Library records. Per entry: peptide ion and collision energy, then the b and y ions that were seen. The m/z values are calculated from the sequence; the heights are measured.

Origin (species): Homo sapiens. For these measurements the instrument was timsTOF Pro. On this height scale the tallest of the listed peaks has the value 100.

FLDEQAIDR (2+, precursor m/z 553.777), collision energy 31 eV
{290.146, 44} [y2+]
{474.267, 100} [y4+]
{602.326, 73} [y5+]
{731.368, 51} [y6+]
{846.395, 90} [y7+]
{959.479, 57} [y8+]

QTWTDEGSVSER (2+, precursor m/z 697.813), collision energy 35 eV
{304.162, 24} [y2+]
{391.194, 52} [y3+]
{416.193, 16} [b3+]
{490.262, 18} [y4+]
{577.294, 17} [y5+]
{632.267, 14} [b5+]
{634.315, 100} [y6+]
{761.310, 32} [b6+]
{763.358, 35} [y7+]
{818.332, 15} [b7+]
{878.385, 59} [y8+]
{905.364, 26} [b8+]
{979.433, 97} [y9+]
{1165.512, 33} [y10+]
{1266.560, 21} [y11+]

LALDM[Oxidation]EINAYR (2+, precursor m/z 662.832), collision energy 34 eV
{338.182, 76} [y2+]
{409.219, 43} [y3+]
{413.239, 49} [b4+]
{523.262, 100} [y4+]
{636.346, 25} [y5+]
{689.317, 51} [b6+]
{765.389, 49} [y6+]
{802.401, 25} [b7+]
{912.424, 8} [y7+]
{916.444, 72} [b8+]
{1027.451, 73} [y8+]
{1140.535, 27} [y9+]
{1211.573, 38} [y10+]

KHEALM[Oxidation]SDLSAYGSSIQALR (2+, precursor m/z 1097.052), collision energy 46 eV
{466.241, 100} [b4+]
{579.325, 70} [b5+]
{831.468, 80} [y8+]
{928.419, 94} [b8+]
{994.532, 60} [y9+]
{1041.503, 60} [b9+]
{1065.569, 44} [y10+]
{1128.535, 64} [b10+]
{1152.601, 56} [y11+]
{1265.685, 33} [y12+]

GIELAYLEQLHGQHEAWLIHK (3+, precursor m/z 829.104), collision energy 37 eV
{284.172, 64} [y2+]
{300.155, 47} [b3+]
{397.256, 100} [y3+]
{413.239, 69} [b4+]
{484.277, 41} [b5+]
{609.823, 57} [y10++]
{760.424, 28} [b7+]
{863.445, 83} [y14++]
{988.487, 66} [b17++]
{1001.518, 42} [y16++]
{1037.037, 92} [y17++]
{1093.579, 64} [y18++]

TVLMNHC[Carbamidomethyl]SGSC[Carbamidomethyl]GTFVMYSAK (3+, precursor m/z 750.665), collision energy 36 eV
{305.182, 29} [y3+]
{314.207, 24} [b3+]
{445.248, 20} [b4+]
{468.245, 74} [y4+]
{472.210, 17} [b8++]
{500.721, 13} [b9++]
{544.237, 57} [b10++]
{559.291, 14} [b5+]
{582.265, 31} [y10++]
{599.286, 100} [y5+]
{625.781, 20} [y11++]
{652.763, 20} [b12++]
{696.350, 18} [b6+]
{698.354, 88} [y6+]
{703.286, 37} [b13++]
{777.823, 19} [y14++]
{826.355, 24} [b15++]
{845.423, 44} [y7+]
{846.352, 42} [y15++]
{856.380, 13} [b7+]
{903.374, 30} [y16++]
{943.412, 20} [b8+]
{946.470, 21} [y8+]
{968.894, 36} [y17++]
{1000.434, 2} [b9+]
{1003.492, 14} [y9+]
{1016.923, 16} [b18++]
{1025.436, 66} [y18++]
{1052.441, 19} [b19++]
{1074.970, 28} [y19++]
{1087.466, 21} [b10+]
{1163.522, 33} [y10+]
{1247.497, 15} [b11+]
{1250.554, 15} [y11+]
{1304.518, 10} [b12+]
{1307.576, 11} [y12+]
{1394.608, 14} [y13+]
{1405.566, 19} [b13+]
{1552.634, 27} [b14+]
{1554.639, 23} [y14+]
{1651.703, 19} [b15+]

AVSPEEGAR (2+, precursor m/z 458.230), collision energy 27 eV
{246.156, 37} [y2+]
{303.178, 59} [y3+]
{355.198, 100} [b4+]
{484.240, 35} [b5+]
{561.263, 59} [y5+]
{658.315, 42} [y6+]
{745.348, 35} [y7+]

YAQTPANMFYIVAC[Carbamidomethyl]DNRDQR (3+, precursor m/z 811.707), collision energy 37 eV
{303.178, 52} [y2+]
{363.166, 62} [b3+]
{418.204, 49} [y3+]
{464.214, 26} [b4+]
{482.207, 56} [y7++]
{574.306, 69} [y4+]
{688.349, 57} [y5+]
{778.867, 74} [y12++]
{844.388, 60} [y13++]
{901.409, 57} [y14++]
{936.928, 54} [y15++]
{985.454, 100} [y16++]
{1024.456, 65} [b9+]
{1035.978, 54} [y17++]
{1100.007, 28} [y18++]
{1187.519, 29} [b10+]
{1246.596, 31} [y10+]
{1300.603, 13} [b11+]

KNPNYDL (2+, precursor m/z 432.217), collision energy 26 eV
{410.192, 100} [y3+]
{454.241, 82} [b4+]
{524.235, 50} [y4+]
{617.304, 72} [b5+]
{732.331, 49} [b6+]

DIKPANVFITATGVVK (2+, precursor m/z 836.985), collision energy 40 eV
{345.250, 60} [y3+]
{357.213, 8} [b3+]
{402.271, 100} [y4+]
{574.356, 82} [y6+]
{639.346, 39} [b6+]
{675.404, 50} [y7+]
{738.414, 54} [b7+]
{788.488, 61} [y8+]
{885.483, 23} [b8+]
{935.556, 46} [y9+]
{998.567, 39} [b9+]
{1034.625, 73} [y10+]
{1170.652, 18} [b11+]
{1219.704, 52} [y12+]
{1316.757, 55} [y13+]
{1328.721, 59} [b13+]
{1427.789, 39} [b14+]

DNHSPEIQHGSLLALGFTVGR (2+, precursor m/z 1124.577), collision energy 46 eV
{331.209, 44} [y3+]
{367.136, 100} [b3+]
{680.263, 51} [b6+]
{1327.748, 37} [y13+]
{1568.891, 26} [y15+]

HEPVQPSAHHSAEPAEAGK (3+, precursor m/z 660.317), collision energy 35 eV
{267.109, 55} [b2+]
{572.304, 32} [y6+]
{591.289, 32} [b5+]
{704.324, 27} [b13++]
{752.850, 58} [b14++]
{772.384, 29} [y8+]
{788.369, 39} [b15++]
{846.410, 44} [b8+]
{856.921, 41} [y17++]
{888.408, 51} [b17++]
{921.442, 28} [y18++]
{983.469, 100} [b9+]
{996.474, 39} [y10+]

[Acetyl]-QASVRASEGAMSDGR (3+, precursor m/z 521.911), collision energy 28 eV
{436.217, 84} [b8++]
{500.246, 21} [b10++]
{565.240, 97} [y5+]
{609.283, 57} [b12++]
{636.277, 86} [y6+]
{693.298, 76} [y7+]
{695.307, 62} [b14++]
{697.328, 29} [y14++]
{871.427, 100} [b8+]